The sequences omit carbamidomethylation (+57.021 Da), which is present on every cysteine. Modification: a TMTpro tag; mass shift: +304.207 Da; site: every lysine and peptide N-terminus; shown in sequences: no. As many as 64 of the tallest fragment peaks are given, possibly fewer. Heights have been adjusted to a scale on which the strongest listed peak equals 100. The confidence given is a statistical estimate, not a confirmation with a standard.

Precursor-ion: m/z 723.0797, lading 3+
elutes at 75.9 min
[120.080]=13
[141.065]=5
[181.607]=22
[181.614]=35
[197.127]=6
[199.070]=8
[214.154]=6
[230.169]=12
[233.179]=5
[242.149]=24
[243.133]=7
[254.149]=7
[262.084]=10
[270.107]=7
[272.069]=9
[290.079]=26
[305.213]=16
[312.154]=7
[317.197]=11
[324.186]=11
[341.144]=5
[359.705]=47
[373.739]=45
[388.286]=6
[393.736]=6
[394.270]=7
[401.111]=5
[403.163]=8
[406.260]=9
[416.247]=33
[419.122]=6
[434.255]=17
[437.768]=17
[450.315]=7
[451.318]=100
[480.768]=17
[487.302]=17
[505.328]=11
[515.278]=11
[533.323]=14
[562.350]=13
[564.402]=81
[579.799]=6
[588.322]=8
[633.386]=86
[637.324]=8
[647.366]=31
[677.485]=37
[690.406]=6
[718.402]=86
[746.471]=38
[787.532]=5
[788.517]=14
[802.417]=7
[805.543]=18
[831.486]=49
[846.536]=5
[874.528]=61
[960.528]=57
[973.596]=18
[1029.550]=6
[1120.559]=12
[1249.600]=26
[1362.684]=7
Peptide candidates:
1) EVNALECEIQLLK (0.99)
Theoretical neutral mass: 2166.2215 Da; Error: -2.0 ppm; Explained intensity: 53%; Bond coverage: 12 of 12; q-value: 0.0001; Source protein: Mitogen-activated protein kinase kinase kinase 2 (MAP3K2, Q9Y2U5); Measured neutral mass: 2166.217 Da; Residues the ladder does not order: none
Annotation: y1 (451.32), b4 (718.40), y2 (564.40), b6 (960.53), b5 (831.49), y3 (677.49), b3 (647.37), b8 (1249.60), int. EC (290.08), int. IQ (242.15), y4 (805.54), b1 (434.26), whole tag (305.21), y4-NH3 (788.52), b2 (533.32), b7 (1120.56), a2 (505.33), int. EC-CO (262.08), a1 (406.26), int. EC-H2O (272.07), int. LEC (403.16), b9 (1362.68), int. LE (243.13), a4 (690.41), int. IQ-CO (214.15), int. ECE (419.12), y4-H2O (787.53), int. ECE-H2O (401.11)

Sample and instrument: The biological source of the sample is Homo sapiens. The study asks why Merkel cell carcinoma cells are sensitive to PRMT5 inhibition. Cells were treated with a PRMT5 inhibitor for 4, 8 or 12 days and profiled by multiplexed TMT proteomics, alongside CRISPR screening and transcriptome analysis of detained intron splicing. Urea lysis, reduction and alkylation, chloroform-methanol precipitation, LysC/trypsin digestion, TMT labelling, basic pH reversed-phase fractionation (96 concatenated to 24, 12 analysed), LC-MS/MS on Orbitrap Eclipse. The protease used was trypsin. Spectra were recorded on Orbitrap Eclipse using HCD fragmentation.